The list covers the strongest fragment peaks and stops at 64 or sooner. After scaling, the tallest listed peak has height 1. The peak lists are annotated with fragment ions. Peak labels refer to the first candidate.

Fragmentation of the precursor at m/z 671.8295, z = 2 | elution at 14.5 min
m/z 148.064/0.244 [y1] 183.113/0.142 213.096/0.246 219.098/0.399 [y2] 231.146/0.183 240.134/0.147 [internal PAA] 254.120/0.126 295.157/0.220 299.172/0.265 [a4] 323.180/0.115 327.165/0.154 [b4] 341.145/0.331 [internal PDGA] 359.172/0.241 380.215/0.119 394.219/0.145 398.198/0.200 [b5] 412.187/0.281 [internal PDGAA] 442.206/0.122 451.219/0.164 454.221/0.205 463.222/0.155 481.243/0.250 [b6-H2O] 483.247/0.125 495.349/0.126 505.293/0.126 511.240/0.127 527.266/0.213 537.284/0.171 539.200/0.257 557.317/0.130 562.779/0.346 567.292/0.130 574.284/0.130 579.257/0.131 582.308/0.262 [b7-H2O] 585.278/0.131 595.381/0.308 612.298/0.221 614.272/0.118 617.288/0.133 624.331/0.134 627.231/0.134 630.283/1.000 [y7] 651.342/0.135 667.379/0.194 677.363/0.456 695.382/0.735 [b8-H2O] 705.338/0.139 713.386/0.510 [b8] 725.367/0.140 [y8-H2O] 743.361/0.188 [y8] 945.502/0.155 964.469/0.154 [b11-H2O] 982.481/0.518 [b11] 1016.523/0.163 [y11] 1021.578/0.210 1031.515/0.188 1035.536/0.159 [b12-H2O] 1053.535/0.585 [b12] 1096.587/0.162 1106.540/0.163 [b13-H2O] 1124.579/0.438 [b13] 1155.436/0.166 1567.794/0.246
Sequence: TGPAATTLPDGAAAE - confident, 99%
Chemical formula: C56H91N15O23; Precursor mass error: +2.4 ppm; Share of listed intensity explained: 50%; Bond coverage: 8 of 14; Organism: Homo sapiens; Neutral mass: 1341.644 Da

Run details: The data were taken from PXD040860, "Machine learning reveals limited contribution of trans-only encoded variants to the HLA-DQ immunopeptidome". The biological material was derived from Homo sapiens. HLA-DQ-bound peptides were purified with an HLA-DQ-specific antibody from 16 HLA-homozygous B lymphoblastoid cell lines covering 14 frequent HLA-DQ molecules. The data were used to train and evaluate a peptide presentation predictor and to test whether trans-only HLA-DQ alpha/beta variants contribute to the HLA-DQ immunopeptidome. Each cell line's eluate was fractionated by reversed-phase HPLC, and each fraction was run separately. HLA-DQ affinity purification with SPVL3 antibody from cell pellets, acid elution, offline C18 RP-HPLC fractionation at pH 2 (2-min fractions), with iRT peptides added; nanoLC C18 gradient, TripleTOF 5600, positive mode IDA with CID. The sample: run type: fraction series; strain: IHW09052; material: HLA-homozygous B lymphoblastoid cells; medium: RPMI with 15% fetal bovine serum and sodium pyruvate; extract: HLA-DQ-bound peptides (SPVL3 antibody affinity eluate); fraction: RP-HPLC fraction 18. Proteolytic digestion was not part of the sample preparation. Spectra from TripleTOF 5600.